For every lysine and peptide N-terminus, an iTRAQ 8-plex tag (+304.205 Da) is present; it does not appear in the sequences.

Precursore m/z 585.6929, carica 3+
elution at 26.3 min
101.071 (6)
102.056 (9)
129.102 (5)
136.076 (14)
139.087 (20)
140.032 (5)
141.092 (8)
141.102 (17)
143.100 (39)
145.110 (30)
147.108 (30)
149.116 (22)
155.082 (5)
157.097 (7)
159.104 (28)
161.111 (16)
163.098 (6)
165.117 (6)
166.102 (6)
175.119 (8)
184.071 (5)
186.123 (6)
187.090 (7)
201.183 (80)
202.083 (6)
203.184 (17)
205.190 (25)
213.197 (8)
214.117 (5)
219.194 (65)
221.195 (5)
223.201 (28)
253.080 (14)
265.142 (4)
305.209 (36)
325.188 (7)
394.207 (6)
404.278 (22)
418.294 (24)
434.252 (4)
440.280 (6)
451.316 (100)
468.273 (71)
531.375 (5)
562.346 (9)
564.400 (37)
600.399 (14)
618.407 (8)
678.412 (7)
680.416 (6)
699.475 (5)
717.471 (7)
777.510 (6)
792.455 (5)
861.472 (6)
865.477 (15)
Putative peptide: YPINSVNVLK - secure, 99%
Molecular formula: C67[13C]14H135N19[15N]2O21; Error: +1.0 ppm; Share of listed intensity explained: 31%; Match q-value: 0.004; Order not fixed by the main ion series: P2-I3, S5-V6, N7-V8
Interpreted peaks:
mz,ion
451.316,y1
468.273,b1
564.400,y2
305.209,tag ion
136.076,Y immonium
325.188,int. PIN
678.412,b3
777.510,y4
440.280,a1
861.472,b5-H2O
792.455,b4

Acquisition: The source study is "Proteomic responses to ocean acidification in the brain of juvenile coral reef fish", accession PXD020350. In terms of species, the sample is from Acanthochromis polyacanthus. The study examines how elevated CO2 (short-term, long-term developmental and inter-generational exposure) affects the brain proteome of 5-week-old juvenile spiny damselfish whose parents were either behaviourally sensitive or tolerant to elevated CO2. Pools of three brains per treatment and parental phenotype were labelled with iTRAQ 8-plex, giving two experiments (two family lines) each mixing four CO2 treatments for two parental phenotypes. Sample conditions: material: whole brain; time: juvenile, 5 weeks old; extract: protein, tryptic peptides, SCX fractionated; mixed channels: control and elevated CO2 (short-term, long-term, inter-generational) for sensitive and tolerant parental phenotypes. Cleavage enzyme: trypsin. Tandem mass spectra were obtained on Q Exactive HF.